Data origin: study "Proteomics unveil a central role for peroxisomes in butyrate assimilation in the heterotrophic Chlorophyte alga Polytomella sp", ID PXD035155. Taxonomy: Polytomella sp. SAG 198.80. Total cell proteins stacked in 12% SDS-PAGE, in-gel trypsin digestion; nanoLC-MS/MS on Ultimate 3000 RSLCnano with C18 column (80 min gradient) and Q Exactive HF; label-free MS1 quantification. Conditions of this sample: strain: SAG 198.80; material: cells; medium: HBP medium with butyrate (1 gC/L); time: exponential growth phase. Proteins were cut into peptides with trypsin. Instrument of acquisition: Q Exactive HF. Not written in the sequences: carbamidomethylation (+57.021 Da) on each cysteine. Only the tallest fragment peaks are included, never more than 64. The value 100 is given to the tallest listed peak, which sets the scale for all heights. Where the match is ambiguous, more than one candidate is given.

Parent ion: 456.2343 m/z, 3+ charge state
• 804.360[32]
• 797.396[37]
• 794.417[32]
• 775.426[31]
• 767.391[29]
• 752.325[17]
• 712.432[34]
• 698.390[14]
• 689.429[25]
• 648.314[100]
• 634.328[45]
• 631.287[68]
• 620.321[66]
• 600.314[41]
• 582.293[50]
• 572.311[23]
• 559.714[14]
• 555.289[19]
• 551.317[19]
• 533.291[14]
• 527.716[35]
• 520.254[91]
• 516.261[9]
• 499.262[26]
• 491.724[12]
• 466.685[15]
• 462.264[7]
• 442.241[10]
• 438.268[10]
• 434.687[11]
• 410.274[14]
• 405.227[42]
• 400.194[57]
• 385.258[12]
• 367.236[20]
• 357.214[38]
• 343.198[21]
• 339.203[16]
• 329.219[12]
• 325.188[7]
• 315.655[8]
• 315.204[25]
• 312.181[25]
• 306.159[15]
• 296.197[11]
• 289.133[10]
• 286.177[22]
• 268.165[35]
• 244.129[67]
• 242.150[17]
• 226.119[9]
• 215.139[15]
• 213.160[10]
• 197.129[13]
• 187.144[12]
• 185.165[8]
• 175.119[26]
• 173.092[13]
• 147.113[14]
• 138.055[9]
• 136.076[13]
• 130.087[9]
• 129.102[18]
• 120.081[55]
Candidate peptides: {"RAGDVTFSQVMR": "99%"}
Modified residues: none | Chemical formula: C57H95N19O18S | Explained intensity: 28% | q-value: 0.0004 | Protein match: RRM domain-containing protein (PPAR00522_LOCUS14944, A0A7S0YK93) | Precursor neutral mass: 1365.681 Da
Annotated peaks:
y5 620.32
b4 400.19
imm. F 120.08
b6-H2O 582.29
y3 405.23
b6 600.31
y6 767.39
b5 499.26
y1 175.12
a6 572.31
y2 306.16
y4 533.29
y2-NH3 289.13
y4-NH3 516.26